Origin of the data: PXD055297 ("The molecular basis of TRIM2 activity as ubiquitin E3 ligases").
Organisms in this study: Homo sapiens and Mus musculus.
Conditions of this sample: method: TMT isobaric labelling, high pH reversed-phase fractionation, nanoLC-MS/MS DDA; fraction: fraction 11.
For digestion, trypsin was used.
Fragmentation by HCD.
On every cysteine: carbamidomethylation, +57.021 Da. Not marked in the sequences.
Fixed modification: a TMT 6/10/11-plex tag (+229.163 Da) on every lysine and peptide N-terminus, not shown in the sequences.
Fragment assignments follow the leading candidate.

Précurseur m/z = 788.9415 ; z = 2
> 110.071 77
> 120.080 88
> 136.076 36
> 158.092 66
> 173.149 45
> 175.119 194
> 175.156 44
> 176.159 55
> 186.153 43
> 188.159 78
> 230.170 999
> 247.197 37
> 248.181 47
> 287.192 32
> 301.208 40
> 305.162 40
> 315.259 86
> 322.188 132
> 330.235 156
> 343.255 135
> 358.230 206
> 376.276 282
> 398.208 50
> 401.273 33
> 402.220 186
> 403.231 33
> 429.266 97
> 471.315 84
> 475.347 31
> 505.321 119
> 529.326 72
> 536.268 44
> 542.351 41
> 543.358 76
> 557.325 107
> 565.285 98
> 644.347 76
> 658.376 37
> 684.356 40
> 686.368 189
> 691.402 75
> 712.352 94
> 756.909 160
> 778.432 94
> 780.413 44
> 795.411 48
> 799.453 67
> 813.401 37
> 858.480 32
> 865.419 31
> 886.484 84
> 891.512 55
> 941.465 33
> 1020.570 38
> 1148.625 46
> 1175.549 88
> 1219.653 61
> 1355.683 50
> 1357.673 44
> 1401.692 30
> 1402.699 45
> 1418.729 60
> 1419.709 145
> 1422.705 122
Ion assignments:
- whole tag, 230.17
- a1, 330.24
- b1, 358.23
- y1, 376.28
- a2, 401.27
- b2, 429.27
- y2, 505.32
- a3, 529.33
- b3, 557.33
- a4, 658.38
- b4, 686.37
- y3, 691.40
- y4, 778.43
- b5, 799.45
- b6, 886.48
- y5, 891.51
- y7, 1148.63
- y8, 1219.65
Assignment: QAQELSWEK, confident
Mods: only the fixed ones
Molecular formula: C65[13C]8H115N15[15N]2O21
Error: +1.4 ppm
Intensity explained: 47%
Neutral mass: 1575.868 Da